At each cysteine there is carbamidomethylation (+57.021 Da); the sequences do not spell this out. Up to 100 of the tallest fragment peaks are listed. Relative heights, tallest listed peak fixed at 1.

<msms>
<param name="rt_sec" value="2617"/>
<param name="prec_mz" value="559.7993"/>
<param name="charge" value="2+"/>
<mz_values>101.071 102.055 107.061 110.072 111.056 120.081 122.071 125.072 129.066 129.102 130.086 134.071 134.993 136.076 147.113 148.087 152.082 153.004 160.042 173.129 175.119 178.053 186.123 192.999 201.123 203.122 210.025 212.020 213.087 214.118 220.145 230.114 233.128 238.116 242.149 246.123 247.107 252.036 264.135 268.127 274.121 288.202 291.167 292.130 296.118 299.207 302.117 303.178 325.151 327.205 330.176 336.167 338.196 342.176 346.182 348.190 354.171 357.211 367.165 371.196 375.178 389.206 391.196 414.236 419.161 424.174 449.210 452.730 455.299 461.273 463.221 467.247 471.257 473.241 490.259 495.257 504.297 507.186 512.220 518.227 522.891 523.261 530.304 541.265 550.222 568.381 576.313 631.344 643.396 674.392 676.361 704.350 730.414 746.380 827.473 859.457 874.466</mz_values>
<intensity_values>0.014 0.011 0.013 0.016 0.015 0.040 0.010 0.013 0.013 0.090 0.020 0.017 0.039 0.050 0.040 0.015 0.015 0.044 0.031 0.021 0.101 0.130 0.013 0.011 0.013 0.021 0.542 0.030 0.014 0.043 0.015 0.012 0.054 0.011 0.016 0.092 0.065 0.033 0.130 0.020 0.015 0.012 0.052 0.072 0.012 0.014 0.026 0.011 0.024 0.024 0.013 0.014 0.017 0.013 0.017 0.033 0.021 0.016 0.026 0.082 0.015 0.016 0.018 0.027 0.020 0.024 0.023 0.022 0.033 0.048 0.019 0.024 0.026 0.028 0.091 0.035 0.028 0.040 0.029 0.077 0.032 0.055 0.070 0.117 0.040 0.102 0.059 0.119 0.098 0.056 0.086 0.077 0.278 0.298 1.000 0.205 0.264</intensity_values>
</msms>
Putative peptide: QYPSIVQQR, very strong
Modified residues: none
Elemental formula: C49H79N15O15
Calculated mass: 1117.5880 Da
Error: -3.5 ppm
Intensity explained: 31%
Backbone bonds with an ion: 6 of 8
Organism: Chlamydomonas reinhardtii
Order not shown by the fragments: Q1-Y2, V6-Q7
Peak annotations: 175.119: y1, 303.178: y2, 530.304: y4, 643.396: y5, 730.414: y6, 827.473: y7, 414.236: y7²⁺, 292.130: b2, 274.121: b2-H2O, 101.071: a1, 264.135: a2, 136.076: imm Y

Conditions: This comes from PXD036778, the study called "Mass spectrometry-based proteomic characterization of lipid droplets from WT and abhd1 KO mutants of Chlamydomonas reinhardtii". The sample material stems from Chlamydomonas reinhardtii. Sample details: material: isolated lipid droplets; treatment: nitrogen starvation; genotype: abhd1-1 knockout. The digestion used trypsin. Spectra from Q Exactive HF.